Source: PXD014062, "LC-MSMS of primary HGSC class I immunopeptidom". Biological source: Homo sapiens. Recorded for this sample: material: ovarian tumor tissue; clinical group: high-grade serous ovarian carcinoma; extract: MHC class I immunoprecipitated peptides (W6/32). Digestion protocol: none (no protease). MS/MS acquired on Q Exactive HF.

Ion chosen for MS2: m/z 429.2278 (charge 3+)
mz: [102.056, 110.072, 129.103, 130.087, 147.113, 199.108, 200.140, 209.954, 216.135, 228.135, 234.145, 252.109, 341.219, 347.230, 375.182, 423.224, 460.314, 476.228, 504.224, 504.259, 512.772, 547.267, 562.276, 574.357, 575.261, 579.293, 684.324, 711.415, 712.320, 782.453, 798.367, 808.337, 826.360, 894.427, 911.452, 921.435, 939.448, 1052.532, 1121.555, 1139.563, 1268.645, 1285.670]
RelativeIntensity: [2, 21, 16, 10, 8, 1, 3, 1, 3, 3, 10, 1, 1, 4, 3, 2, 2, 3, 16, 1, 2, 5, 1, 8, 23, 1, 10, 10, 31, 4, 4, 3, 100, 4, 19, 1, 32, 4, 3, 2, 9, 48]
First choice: RSMEAHNILSK (confidence 99%)
PTMs: none
Elemental formula: C53H92N18O17S
Monoisotopic mass: 1284.6609 Da
Error: +0.6 ppm
Matched intensity: 95%
Protein: RNA polymerase II subunit A C-terminal domain phosphatase SSU72 (SSU72, Q9NP77)
Protein positions: 18-28
Residues the ladder does not order: R1-M3
Marked peaks: [(102.056, "imm. E"), (110.072, "imm. H"), (129.103, "y1-18"), (130.087, "y1-17"), (147.113, "y1"), (200.140, "int. NI-28"), (216.135, "y2-18"), (228.135, "int. NI"), (234.145, "y2"), (252.109, "int. HN"), (341.219, "int. NIL"), (347.230, "y3"), (375.182, "b3"), (423.224, "parent-18^3"), (460.314, "y4"), (476.228, "a4"), (504.224, "b4"), (512.772, "y9-18^2"), (547.267, "a5"), (574.357, "y5"), (575.261, "b5"), (684.324, "a6"), (711.415, "y6"), (712.320, "b6"), (782.453, "y7"), (798.367, "a7"), (826.360, "b7"), (911.452, "a8"), (921.435, "b8-18"), (939.448, "b8"), (1052.532, "b9"), (1121.555, "b10-18"), (1139.563, "b10"), (1285.670, "parent")]